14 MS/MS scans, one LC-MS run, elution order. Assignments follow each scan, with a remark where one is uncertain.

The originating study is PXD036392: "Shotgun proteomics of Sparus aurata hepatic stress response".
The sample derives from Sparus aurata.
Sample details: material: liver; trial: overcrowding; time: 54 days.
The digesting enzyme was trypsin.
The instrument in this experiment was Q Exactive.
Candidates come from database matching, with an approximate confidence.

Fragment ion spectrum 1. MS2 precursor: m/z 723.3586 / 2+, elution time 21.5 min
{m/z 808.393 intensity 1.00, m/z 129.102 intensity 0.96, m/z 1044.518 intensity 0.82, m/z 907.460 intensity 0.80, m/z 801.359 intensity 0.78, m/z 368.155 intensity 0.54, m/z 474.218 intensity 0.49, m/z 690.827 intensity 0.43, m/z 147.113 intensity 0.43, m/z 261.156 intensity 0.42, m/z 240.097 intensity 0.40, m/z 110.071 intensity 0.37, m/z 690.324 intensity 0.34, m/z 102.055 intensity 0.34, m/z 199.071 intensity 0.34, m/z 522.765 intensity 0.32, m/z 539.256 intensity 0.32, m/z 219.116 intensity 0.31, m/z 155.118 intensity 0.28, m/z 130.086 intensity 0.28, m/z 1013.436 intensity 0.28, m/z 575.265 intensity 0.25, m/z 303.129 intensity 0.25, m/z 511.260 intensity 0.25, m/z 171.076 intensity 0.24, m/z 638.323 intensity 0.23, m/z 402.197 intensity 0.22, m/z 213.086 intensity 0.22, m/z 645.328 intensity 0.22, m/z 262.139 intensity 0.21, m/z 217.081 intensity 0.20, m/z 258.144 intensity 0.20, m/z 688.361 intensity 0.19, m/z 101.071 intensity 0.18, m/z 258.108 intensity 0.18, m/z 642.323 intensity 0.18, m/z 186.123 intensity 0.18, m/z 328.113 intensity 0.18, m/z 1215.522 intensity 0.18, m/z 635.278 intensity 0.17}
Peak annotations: 645.328 -> y7 | 808.393 -> y8 | 907.460 -> y9 | 303.129 -> b3 | 402.197 -> b4 | 539.256 -> b5 | 638.323 -> b6 | 1044.518 -> b9 | 522.765 -> b9^2 | 171.076 -> b2-H2O | 511.260 -> a5 | 110.071 -> imm(H)
Best match: STNVHVYSRPGASA
Conf.: good, 90%

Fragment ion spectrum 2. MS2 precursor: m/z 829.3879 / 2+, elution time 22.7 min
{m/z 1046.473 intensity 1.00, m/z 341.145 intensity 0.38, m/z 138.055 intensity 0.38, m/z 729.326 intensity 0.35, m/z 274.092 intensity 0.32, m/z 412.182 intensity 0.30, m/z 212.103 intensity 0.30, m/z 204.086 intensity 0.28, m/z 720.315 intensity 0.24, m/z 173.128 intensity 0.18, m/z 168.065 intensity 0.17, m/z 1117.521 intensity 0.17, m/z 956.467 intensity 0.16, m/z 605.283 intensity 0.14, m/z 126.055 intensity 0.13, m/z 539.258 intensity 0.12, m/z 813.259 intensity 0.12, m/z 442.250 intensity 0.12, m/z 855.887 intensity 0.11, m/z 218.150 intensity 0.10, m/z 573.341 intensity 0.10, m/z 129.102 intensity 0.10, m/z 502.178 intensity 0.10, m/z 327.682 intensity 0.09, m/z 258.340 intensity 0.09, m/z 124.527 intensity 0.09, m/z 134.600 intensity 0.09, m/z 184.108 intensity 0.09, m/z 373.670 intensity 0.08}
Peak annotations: 218.150 -> y2 | 605.283 -> y6 | 720.315 -> y7 | 1046.473 -> y10 | 1117.521 -> y11 | 729.326 -> y14^2 | 173.128 -> a2 | 341.145 -> PNE internal | 412.182 -> PNEA internal
Best match: TVPNEAPQTN[Deamidated]GNESKA
Conf.: good, 85%

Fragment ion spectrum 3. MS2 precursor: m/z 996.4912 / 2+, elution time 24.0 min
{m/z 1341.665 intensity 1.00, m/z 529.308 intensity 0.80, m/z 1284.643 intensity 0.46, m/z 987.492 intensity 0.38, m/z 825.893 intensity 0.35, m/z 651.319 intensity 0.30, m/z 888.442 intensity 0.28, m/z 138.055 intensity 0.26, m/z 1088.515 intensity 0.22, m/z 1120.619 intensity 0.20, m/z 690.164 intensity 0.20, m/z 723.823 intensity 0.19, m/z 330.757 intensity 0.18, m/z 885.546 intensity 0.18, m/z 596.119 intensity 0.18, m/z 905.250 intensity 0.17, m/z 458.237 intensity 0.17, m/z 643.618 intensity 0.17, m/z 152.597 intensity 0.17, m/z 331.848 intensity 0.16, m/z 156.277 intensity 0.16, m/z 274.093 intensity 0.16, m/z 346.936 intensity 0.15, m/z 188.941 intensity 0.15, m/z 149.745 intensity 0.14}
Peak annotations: 529.308 -> y5 | 888.442 -> y8 | 1088.515 -> y10 | 1284.643 -> y12 | 1341.665 -> y13 | 651.319 -> b6 | 723.823 -> b14-NH3^2 | 987.492 -> precursor-H2O^2
Best match: KVN[Deamidated]GNHGPVAETEEPVTGR
Conf.: fair, 70%
Close rivals: KVNGN[Deamidated]HGPVAETEEPVTGR - speculative, 20%

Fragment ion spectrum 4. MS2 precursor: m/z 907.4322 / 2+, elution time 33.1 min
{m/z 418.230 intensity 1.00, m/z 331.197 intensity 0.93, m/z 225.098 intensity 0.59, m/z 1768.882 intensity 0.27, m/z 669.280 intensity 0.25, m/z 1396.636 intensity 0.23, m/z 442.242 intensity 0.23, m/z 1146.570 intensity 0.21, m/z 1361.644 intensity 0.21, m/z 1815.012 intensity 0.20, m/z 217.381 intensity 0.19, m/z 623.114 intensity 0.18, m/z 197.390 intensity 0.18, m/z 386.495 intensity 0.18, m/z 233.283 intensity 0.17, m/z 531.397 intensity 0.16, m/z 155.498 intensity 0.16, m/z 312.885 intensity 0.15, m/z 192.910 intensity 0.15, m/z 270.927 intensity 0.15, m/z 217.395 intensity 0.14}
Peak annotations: 331.197 -> y3 | 418.230 -> y4 | 1361.644 -> y14 | 225.098 -> b2 | 669.280 -> b6 | 1396.636 -> b14
Best match: HSLDTN[Deamidated]NEGGSVAISPSK
Conf.: fair, 65%
Close rivals: HSLDTNN[Deamidated]EGGSVAISPSK - speculative, 20%
Same sequence; the site is what is uncertain.

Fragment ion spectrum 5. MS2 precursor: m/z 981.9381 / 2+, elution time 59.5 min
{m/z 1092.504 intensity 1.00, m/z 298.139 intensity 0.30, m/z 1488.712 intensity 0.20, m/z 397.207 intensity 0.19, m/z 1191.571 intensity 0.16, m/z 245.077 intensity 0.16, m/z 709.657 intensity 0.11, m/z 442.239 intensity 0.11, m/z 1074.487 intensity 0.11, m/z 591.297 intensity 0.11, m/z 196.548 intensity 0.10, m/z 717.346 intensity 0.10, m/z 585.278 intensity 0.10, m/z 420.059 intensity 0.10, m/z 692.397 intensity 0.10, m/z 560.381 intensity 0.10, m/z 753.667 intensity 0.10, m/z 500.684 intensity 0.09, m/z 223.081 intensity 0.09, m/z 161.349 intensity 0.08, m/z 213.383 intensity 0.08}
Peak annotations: 591.297 -> y5 | 1092.504 -> y10 | 1191.571 -> y11 | 1488.712 -> y14 | 1074.487 -> y10-H2O | 245.077 -> DE internal | 298.139 -> EPA internal | 397.207 -> PAEV internal
Best match: ETDEPAEVPTN[Deamidated]TSSKDEL
Conf.: tentative, 55%

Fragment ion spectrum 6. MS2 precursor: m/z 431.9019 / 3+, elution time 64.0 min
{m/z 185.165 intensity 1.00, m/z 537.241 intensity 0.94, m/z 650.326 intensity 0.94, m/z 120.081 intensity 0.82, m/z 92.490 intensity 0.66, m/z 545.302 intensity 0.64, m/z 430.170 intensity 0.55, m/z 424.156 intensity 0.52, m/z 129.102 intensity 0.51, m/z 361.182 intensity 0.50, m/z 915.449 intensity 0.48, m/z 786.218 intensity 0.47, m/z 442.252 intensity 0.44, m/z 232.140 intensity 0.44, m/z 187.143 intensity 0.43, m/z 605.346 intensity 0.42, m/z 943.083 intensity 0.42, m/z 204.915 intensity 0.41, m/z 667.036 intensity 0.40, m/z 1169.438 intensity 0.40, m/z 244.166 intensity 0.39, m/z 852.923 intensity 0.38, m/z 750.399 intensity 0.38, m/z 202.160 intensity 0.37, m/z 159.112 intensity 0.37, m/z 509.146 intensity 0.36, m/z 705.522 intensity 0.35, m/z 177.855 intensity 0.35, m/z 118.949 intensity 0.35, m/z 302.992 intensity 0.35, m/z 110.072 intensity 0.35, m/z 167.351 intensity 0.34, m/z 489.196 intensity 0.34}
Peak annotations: 232.140 -> y2 | 361.182 -> y3 | 545.302 -> y5 | 424.156 -> b4 | 537.241 -> b5 | 650.326 -> b6 | 110.072 -> imm(H)
Best match: N[Deamidated]GNHIIVLAEGR
Conf.: good, 90%
Close rivals: NGN[Deamidated]HIIVLAEGR - speculative, 5%
Same sequence; the site is what is uncertain.

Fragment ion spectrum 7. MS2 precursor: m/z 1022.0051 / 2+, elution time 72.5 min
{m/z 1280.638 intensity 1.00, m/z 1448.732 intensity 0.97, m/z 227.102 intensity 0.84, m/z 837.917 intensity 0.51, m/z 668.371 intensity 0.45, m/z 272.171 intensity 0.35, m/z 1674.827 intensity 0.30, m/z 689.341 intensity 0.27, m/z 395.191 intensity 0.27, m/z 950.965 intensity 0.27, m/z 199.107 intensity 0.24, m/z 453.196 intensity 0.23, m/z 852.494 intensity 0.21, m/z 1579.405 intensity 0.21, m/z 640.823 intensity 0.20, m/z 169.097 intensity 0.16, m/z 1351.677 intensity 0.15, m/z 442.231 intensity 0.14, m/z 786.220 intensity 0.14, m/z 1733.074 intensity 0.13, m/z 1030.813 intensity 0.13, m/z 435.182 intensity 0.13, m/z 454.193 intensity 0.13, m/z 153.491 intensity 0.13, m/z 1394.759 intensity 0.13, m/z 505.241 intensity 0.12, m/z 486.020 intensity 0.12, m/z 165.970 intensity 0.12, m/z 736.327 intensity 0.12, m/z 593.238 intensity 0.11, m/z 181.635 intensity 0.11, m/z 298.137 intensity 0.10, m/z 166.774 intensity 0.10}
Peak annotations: 272.171 -> y2 | 668.371 -> y6 | 852.494 -> y8 | 1280.638 -> y12 | 640.823 -> y12^2 | 1351.677 -> y13 | 1448.732 -> y14 | 1674.827 -> y16 | 837.917 -> y16^2 | 950.965 -> y18^2 | 169.097 -> AP internal | 199.107 -> PE-CO internal | 227.102 -> PE internal | 298.137 -> APE internal | 395.191 -> APEP internal | 453.196 -> PEPE internal
Best match: AAPEPEPAPESDALPVAEPR
Conf.: good, 90%

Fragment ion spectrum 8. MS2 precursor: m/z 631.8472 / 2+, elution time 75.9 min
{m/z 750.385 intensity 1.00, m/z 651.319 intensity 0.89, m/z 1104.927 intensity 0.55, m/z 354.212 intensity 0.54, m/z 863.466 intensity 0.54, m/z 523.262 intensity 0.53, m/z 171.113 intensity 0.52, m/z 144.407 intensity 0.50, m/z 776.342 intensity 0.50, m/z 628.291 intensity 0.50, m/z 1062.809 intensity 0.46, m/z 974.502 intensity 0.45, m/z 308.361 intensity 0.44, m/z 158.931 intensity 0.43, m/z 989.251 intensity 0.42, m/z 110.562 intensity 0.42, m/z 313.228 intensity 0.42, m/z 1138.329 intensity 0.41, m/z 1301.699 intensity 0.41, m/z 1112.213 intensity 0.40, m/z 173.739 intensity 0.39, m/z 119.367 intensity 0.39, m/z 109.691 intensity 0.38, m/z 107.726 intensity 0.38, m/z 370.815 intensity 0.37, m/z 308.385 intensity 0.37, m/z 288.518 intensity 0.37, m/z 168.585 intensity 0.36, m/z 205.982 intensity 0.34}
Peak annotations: 523.262 -> y4 | 651.319 -> y5 | 750.385 -> y6 | 863.466 -> y7 | 171.113 -> b2
Best match: LGAGTLVQFSNR
Conf.: good, 90%

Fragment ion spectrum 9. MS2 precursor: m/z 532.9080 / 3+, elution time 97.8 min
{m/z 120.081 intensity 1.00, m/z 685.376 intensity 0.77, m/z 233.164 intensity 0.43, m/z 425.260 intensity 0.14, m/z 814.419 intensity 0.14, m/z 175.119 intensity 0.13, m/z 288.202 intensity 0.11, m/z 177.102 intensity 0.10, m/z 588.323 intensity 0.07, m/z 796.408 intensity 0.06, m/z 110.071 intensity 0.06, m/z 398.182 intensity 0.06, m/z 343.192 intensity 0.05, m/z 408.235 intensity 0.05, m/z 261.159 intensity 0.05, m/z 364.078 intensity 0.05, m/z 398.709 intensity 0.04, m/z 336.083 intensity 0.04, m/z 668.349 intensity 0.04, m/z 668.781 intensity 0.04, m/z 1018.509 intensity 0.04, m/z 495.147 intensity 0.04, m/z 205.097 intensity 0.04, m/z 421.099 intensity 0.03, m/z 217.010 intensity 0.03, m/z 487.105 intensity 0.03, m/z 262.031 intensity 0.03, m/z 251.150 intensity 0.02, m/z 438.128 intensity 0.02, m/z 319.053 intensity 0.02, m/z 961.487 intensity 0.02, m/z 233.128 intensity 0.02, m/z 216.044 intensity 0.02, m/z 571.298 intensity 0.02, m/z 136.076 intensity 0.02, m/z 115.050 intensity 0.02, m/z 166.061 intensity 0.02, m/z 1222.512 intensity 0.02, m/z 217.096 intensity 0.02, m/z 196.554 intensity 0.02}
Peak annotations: -
Best match: unknown

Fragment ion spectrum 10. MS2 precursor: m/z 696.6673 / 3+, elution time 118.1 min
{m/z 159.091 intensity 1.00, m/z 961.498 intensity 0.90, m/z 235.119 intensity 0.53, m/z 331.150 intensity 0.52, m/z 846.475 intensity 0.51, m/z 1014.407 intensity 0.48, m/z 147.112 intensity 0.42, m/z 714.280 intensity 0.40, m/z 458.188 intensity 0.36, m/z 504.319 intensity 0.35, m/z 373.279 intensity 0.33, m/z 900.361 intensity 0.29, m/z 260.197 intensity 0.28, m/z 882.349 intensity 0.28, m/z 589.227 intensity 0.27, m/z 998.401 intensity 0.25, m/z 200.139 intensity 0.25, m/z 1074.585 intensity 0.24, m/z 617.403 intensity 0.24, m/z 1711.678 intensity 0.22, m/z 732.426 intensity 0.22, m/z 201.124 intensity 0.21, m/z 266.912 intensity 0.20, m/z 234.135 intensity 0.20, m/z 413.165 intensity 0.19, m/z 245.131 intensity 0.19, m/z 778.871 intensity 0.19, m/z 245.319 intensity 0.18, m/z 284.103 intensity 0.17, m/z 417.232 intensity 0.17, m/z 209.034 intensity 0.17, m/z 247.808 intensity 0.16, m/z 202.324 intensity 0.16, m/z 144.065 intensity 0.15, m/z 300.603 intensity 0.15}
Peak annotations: 147.112 -> y1 | 260.197 -> y2 | 373.279 -> y3 | 504.319 -> y4 | 617.403 -> y5 | 732.426 -> y6 | 846.475 -> y7 | 961.498 -> y8 | 1074.585 -> y9 | 235.119 -> b2 | 714.280 -> b6 | 900.361 -> b7 | 1014.407 -> b8 | 331.150 -> b3-H2O | 882.349 -> b7-H2O | 245.131 -> IM internal | 458.188 -> IDND internal | 159.091 -> imm(W)
Best match: HPNYN[Deamidated]SWNIDNDIMLIK
Conf.: tentative, 55%
Close rivals: HPN[Deamidated]YNSWNIDNDIMLIK - tentative, 40%
Same sequence; the site is what is uncertain.

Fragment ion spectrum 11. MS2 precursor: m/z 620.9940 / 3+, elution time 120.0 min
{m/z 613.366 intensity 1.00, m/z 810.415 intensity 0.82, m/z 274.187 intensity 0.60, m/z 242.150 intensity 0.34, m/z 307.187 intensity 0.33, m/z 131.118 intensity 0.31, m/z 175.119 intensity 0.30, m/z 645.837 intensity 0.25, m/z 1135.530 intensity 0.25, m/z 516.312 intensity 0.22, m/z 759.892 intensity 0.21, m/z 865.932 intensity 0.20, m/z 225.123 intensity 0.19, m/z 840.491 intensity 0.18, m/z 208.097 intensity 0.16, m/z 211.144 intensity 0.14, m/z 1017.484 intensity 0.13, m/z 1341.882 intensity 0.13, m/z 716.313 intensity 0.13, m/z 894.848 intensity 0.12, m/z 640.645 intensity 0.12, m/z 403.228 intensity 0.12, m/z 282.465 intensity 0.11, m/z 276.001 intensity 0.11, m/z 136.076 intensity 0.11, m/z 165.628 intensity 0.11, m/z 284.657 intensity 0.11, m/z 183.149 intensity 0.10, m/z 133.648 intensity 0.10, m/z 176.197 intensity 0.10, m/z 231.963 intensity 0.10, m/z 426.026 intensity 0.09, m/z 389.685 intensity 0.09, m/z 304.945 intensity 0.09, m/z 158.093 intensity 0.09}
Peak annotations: 175.119 -> y1 | 274.187 -> y2 | 403.228 -> y3 | 516.312 -> y4 | 613.366 -> y5 | 307.187 -> y5^2 | 840.491 -> y8 | 645.837 -> y12^2 | 759.892 -> y14^2 | 810.415 -> y15^2 | 242.150 -> b2 | 1135.530 -> b11 | 158.093 -> y1-NH3 | 865.932 -> y16-NH3^2 | 225.123 -> b2-NH3 | 183.149 -> IP-CO internal | 211.144 -> IP internal
Best match: LQTLDLGEEGGIPLEVR with a sodium ion in place of a proton (+21.982 Da) (unlocalised)
Conf.: good, 90%

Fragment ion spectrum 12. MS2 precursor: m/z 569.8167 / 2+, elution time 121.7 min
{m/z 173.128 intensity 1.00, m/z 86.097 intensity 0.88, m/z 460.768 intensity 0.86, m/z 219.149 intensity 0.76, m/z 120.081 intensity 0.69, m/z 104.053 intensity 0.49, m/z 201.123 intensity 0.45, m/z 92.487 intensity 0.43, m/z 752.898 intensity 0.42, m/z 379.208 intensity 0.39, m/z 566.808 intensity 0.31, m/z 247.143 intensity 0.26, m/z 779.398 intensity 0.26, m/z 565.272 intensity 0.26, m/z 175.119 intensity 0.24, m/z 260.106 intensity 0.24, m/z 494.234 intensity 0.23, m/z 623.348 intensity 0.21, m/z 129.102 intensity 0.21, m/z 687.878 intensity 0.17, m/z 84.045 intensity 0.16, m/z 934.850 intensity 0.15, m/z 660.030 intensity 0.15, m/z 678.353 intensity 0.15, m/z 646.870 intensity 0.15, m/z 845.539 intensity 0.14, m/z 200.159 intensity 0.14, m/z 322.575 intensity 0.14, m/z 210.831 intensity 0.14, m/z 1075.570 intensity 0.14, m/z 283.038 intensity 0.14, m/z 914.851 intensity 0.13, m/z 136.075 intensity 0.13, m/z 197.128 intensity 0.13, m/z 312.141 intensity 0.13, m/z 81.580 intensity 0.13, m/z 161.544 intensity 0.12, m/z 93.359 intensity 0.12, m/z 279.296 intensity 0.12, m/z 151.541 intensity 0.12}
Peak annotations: 379.208 -> y3 | 494.234 -> y4 | 565.272 -> y5 | 678.353 -> y6 | 779.398 -> y7 | 247.143 -> b2 | 219.149 -> a2 | 86.097 -> imm(L/I) | 120.081 -> imm(F)
Best match: FVLTLAN[Deamidated]GRF
Conf.: firm, 99%

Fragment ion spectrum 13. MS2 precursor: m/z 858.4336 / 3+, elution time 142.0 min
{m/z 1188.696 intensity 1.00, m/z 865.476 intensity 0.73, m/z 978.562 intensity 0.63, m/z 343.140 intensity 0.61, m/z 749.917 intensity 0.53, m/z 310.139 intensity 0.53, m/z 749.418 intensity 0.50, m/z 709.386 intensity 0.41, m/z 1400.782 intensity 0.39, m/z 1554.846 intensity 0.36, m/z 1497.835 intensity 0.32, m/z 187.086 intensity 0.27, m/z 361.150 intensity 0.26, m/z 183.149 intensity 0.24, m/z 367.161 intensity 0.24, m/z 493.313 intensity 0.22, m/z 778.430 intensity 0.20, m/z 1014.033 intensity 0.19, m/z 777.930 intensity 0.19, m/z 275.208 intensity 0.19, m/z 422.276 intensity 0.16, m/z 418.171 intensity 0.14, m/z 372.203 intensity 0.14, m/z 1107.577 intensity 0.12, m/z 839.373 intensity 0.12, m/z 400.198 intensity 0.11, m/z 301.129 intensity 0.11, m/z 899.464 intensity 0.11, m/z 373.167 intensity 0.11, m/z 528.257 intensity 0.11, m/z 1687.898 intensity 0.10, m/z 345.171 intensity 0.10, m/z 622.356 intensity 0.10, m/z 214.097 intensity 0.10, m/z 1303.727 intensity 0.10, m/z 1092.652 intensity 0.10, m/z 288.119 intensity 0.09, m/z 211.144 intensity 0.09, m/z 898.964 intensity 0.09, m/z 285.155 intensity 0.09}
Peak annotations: 275.208 -> y2 | 422.276 -> y3 | 493.313 -> y4 | 622.356 -> y5 | 709.386 -> y6 | 865.476 -> y8 | 978.562 -> y9 | 1188.696 -> y11 | 1303.727 -> y12 | 1400.782 -> y13 | 1497.835 -> y14 | 749.418 -> y14^2 | 1554.846 -> y15 | 777.930 -> y15^2 | 1014.033 -> y20^2 | 361.150 -> b3 | 898.964 -> y17-NH3^2 | 343.140 -> b3-H2O | 183.149 -> PI-CO internal | 211.144 -> PI internal | 285.155 -> GVQ internal | 288.119 -> SEA internal | 301.129 -> WGG internal | 310.139 -> PPD internal | 345.171 -> WW-CO internal | 367.161 -> GPPD internal | 373.167 -> WW internal | 400.198 -> WGGV internal | 749.917 -> y14^2 iso1 | 778.430 -> y15^2 iso1 | 899.464 -> y17-NH3^2 iso1
Best match: SSWWGGVQMGPPDPILGVSEAFKK
Conf.: firm, 99%

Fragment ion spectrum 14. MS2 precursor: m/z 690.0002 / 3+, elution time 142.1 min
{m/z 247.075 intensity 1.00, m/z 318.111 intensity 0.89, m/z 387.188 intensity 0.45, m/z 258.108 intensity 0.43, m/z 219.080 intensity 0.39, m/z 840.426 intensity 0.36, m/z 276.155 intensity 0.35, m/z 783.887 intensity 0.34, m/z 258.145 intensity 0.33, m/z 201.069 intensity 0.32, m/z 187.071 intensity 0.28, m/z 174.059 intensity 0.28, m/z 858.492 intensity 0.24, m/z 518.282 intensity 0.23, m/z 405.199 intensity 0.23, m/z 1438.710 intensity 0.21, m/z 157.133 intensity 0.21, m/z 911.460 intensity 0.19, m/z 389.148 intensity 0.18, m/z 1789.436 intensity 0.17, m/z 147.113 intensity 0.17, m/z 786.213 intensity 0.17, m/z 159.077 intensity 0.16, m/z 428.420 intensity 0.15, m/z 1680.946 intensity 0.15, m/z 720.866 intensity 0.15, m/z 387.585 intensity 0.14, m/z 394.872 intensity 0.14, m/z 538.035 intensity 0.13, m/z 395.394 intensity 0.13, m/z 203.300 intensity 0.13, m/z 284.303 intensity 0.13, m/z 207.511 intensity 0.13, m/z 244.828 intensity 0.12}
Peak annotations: 147.113 -> y1 | 276.155 -> y2 | 405.199 -> y3 | 518.282 -> y4 | 858.492 -> y7 | 783.887 -> y13^2 | 840.426 -> y14^2 | 911.460 -> y16^2 | 247.075 -> b2 | 318.111 -> b3 | 389.148 -> b4 | 258.145 -> y2-H2O | 387.188 -> y3-H2O | 219.080 -> a2 | 159.077 -> DA-CO internal | 187.071 -> DA internal | 258.108 -> DAA internal
Best match: MDAAIEDLNQSLNLLEEK plus a sodium ion in place of a proton (+21.982 Da), site not determined
Conf.: good, 90%